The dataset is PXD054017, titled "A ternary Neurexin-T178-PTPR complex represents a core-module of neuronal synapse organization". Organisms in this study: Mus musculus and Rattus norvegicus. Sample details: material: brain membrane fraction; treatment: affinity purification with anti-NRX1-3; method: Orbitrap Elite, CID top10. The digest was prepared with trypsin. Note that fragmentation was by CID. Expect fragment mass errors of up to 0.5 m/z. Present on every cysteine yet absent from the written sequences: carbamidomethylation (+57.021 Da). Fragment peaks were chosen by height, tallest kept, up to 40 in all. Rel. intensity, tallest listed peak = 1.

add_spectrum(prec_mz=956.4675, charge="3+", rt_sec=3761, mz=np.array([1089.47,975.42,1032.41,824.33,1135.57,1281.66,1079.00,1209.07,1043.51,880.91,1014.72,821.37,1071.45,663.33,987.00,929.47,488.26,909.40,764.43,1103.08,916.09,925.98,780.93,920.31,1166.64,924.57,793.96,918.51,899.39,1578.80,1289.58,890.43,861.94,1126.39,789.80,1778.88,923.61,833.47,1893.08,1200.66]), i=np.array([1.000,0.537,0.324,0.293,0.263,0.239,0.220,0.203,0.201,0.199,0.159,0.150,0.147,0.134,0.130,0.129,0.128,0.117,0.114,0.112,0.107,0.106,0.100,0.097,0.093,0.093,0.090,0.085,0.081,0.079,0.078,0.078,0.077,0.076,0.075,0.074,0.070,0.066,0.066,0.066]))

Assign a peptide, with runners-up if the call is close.
YSTVFLALDRDPAESIGGPGGTGGGGSGGSK - confident, 99%

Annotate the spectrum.
ion	m/z
y13++	488.26
y9	663.33
y10 or b7-H2O	764.43
b14-H2O++	780.93
b14++	789.80
y20++	793.96
y11	821.37
b15-H2O++	824.33
b15++	833.47
b16-H2O++	880.91
b16++	890.43
b17-H2O++	909.40
b17++	918.51
y22++	929.47
y13	975.42
y14	1032.41
y24++ or b21-H2O++	1043.51
y15-H2O	1071.45
y25++	1079.00
y15	1089.47
b22++	1103.08
y26++	1135.57
b10	1166.64
y27++	1209.07
b11	1281.66
y17	1289.58
b14	1578.80
b16	1778.88
b18	1893.08

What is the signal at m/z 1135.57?
The ion at m/z 1135.57 is y26++, corresponding to the last 26 residues (LALDRDPAESIGGPGGTGGGGSGGSK), charge 2+.

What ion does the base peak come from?
The peak at m/z 1089.47 belongs to y15, i.e. the last 15 residues (GGPGGTGGGGSGGSK), charge 1+.

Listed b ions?
b10, b11, b14, b15, b16, b17, b18 and b22.

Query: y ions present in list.
y9, y11, y13, y14, y15, y17, y20, y22, y25, y26 and y27.